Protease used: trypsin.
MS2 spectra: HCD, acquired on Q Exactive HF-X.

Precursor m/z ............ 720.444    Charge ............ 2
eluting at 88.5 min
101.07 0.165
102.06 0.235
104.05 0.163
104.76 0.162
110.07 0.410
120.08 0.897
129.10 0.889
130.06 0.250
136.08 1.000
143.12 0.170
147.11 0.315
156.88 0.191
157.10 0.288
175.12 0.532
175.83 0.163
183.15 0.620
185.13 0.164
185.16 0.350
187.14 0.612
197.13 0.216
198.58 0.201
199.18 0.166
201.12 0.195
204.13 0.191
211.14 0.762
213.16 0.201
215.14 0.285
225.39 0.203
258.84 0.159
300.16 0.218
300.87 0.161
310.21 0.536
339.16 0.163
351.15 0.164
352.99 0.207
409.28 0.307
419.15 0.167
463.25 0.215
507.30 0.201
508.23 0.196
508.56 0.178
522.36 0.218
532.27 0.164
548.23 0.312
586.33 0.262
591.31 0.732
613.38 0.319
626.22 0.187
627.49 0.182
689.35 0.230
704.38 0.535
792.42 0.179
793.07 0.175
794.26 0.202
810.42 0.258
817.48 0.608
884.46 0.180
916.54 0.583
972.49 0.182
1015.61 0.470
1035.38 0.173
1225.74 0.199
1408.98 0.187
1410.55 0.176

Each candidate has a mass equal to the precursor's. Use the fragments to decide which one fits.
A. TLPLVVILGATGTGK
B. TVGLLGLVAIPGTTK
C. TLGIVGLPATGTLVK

A

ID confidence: firm, 99%
Identified fragments:
ion	m/z
y1	147.11
y2	204.13
y5	463.25
y7	591.31
y9	817.48
y10	916.54
y11	1015.61
y13	1225.74
y13 2+	613.38
b2	215.14
y1-H2O	129.10
b2-H2O	197.13
a2	187.14
int PLV	310.21
int PLVV	409.28
int PLVVI	522.36